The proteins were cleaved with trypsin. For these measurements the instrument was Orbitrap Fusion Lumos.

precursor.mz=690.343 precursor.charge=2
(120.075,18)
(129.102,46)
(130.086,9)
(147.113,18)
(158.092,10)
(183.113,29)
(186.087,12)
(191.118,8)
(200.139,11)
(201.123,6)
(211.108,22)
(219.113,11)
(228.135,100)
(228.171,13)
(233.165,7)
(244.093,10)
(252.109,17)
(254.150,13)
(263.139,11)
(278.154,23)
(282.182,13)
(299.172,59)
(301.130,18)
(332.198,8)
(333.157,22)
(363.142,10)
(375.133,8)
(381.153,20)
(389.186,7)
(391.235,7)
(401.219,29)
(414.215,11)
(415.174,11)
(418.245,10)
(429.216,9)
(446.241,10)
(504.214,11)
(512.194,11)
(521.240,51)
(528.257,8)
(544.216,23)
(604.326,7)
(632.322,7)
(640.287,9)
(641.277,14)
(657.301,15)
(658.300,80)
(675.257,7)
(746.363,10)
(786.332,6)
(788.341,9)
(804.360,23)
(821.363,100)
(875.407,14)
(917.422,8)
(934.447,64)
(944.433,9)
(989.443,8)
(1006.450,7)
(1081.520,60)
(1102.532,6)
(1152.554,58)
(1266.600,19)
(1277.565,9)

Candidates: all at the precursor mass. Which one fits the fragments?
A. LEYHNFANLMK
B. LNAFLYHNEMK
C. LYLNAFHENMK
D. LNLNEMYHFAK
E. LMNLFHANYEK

(B)
Matches among the b and y ions: 9 for A, 13 for B, 6 for C, 4 for D and 3 for E.

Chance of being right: 0.99
Fragment assignments:
y1-H2O	129.10
y1-NH3	130.09
y1	147.11
internal-NA-CO	158.09
internal-NA	186.09
internal-AF-CO	191.12
a2	200.14
b2-NH3	211.11
internal-AF	219.11
b2	228.14
internal-NE	244.09
internal-HN	252.11
y2	278.15
b3	299.17
internal-YH	301.13
internal-AFL	332.20
internal-NAF	333.16
internal-HNE-H2O	363.14
internal-NEM	375.13
internal-HNE	381.15
y3-H2O	389.19
internal-LYH	414.22
internal-YHN	415.17
a4	418.25
b4-NH3	429.22
b4	446.24
y4-NH3	504.21
internal-HNEM	512.19
y4	521.24
internal-LYHN	528.26
internal-YHNE	544.22
y5-H2O	640.29
y5-NH3	641.28
y5	658.30
y6	821.36
y7-NH3	917.42
y7	934.45
y8	1081.52
b9	1102.53
y9	1152.55
y10	1266.60